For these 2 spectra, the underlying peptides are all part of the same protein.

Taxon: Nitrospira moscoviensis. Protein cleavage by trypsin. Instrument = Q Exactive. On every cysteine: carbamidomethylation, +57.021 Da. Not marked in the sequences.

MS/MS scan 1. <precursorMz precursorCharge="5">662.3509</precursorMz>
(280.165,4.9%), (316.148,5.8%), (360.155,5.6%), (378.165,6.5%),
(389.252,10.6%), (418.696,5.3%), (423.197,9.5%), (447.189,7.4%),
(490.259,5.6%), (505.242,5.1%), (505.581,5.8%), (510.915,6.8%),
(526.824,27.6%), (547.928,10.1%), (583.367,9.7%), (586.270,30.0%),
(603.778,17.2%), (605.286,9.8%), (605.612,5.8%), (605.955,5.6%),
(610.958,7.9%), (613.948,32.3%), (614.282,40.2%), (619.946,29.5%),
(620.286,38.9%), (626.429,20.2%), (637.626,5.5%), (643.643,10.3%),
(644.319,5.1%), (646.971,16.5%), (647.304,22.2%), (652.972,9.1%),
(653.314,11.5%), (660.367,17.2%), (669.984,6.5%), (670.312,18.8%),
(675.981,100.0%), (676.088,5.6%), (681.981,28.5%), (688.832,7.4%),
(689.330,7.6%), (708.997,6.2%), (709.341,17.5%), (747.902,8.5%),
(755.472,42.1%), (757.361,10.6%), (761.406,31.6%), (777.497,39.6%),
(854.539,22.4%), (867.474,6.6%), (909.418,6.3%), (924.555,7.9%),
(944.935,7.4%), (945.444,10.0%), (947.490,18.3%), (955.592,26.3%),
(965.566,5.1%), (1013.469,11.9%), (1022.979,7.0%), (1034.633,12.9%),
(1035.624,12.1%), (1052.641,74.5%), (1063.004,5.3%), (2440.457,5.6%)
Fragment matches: 626.429 (y5) | 755.472 (y6) | 854.539 (y7) | 955.592 (y8) | 1052.641 (y9) | 526.824 (y9++) | 583.367 (y10++) | 389.252 (y10+++) | 423.197 (b4) | 418.696 (b7++) | 603.778 (b11++) | 688.832 (b13++) | 757.361 (b14++) | 505.242 (b14+++) | 547.928 (b15+++) | 586.270 (b16+++) | 619.946 (b17+++) | 652.972 (b18+++) | 681.981 (b19+++) | 1034.633 (y9-H2O) | 1035.624 (y9-NH3) | 1013.469 (b19-H2O++) | 1063.004 (b20-H2O++) | 316.148 (internal DTV) | 505.581 (b14+++ iso1) | 620.286 (b17+++ iso1) | 689.330 (b13++ iso1)
Peptide matches:
  HAVDQERPSADLGHQDTVSVLPTVELRPIK - 0.99

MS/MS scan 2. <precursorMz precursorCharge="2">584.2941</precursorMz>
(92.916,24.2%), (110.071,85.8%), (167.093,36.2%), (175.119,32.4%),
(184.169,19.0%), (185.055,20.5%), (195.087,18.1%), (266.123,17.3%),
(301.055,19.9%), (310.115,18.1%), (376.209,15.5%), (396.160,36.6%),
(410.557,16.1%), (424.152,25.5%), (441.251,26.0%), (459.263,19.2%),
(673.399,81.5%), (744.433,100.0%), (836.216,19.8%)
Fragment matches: 175.119 (y1) | 459.263 (y4) | 673.399 (y6) | 744.433 (y7) | 441.251 (y8++) | 424.152 (b4) | 396.160 (a4) | 167.093 (internal GH-CO) | 195.087 (internal GH) | 266.123 (internal GHA) | 310.115 (internal DGH) | 110.071 (imm H)
Peptide matches:
  NDGHATINGLR - 0.99

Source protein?
Outer membrane protein beta-barrel domain-containing protein (NITMOv2_0306, A0A0K2G798).

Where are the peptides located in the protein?
HAVDQERPSADLGHQDTVSVLPTVELRPIK (96-125), NDGHATINGLR (186-196).

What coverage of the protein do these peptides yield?
41 out of 215 residues (19%).